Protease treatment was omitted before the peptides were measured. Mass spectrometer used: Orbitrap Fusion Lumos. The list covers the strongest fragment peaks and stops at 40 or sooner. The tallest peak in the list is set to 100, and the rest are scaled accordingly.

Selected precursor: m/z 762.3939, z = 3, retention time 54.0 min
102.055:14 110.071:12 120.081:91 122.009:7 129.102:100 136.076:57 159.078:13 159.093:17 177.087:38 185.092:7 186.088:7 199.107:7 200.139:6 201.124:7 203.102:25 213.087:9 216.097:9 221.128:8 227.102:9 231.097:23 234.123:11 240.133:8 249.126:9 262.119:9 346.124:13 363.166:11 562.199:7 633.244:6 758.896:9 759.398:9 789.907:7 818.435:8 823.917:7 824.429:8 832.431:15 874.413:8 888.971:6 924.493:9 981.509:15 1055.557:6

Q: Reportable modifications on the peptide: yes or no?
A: Modifications to report: none.

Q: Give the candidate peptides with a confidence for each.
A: TEDTDAKLKTVVTNFLANFTG (confidence 99%)

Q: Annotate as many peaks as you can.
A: imm. E = 102.055, imm. F = 120.081, y2-H2O+ = 159.078, y2+ = 177.087, internal-AN = 186.088, internal-AK = 200.139, internal-TV = 201.124, a2+ = 203.102, b2-H2O+ = 213.087, internal-TN = 216.097, b2+ = 231.097, internal-NF-CO = 234.123, internal-NF = 262.119, b3+ = 346.124, internal-TNF = 363.166, b5+ = 562.199, b14++ = 758.896, b14++ isotope = 759.398, b15-NH3++ = 823.917, b15++ = 832.431, b8+ = 874.413, b16++ = 888.971, b17++ = 924.493, b18++ = 981.509

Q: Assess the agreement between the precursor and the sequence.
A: theoretical_mz=762.3935; error=+0.5 ppm.

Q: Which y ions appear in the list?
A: y2.

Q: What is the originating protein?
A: ATP synthase subunit alpha, mitochondrial-like (LOC108253615, A0A3Q0JCM3), residues 526 to 546.